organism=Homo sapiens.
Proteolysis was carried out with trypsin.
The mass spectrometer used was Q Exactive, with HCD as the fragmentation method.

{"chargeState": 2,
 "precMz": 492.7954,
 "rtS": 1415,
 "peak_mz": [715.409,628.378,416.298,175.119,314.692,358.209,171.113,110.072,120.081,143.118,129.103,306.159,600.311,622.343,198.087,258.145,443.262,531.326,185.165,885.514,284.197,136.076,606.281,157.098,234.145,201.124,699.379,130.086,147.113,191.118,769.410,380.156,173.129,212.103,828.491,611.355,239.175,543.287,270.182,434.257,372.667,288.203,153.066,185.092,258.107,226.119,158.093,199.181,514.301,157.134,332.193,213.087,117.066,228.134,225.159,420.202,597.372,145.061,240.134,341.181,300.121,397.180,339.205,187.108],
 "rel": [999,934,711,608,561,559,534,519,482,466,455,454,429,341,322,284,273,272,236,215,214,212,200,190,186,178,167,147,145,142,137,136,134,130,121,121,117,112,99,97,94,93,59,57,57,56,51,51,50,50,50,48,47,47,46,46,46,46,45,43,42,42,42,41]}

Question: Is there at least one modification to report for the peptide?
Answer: No, nothing to report.

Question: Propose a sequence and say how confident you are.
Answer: {"VGISPDKLR": 0.99}

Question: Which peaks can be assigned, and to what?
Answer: 175.12: y1+, 288.20: y2+, 416.30: y3+, 531.33: y4+, 628.38: y5+, 314.69: y5++, 715.41: y6+, 358.21: y6++, 828.49: y7+, 885.51: y8+, 443.26: y8++, 157.10: b2+, 270.18: b3+, 158.09: y1-NH3+, 514.30: y4-NH3+, 611.36: y5-NH3+, 434.26: y8-H2O++, 339.21: b4-H2O+, 129.10: a2+, 143.12: int GI-CO, 171.11: int GI, 173.13: int IS-CO, 185.09: int SP, 201.12: int IS, 213.09: int PD, 240.13: int GIS-H2O, 258.15: int GIS, 300.12: int SPD, 341.18: int PDK

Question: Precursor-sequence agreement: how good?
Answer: The calculated m/z comes out at 492.7955, for an error of -0.1 ppm.

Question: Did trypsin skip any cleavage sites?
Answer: Missed after K7; count 1.

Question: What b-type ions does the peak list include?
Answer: b2 and b3.

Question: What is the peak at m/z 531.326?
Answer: For m/z 531.326, the assignment is y4+: the last 4 residues (DKLR), charge 1+.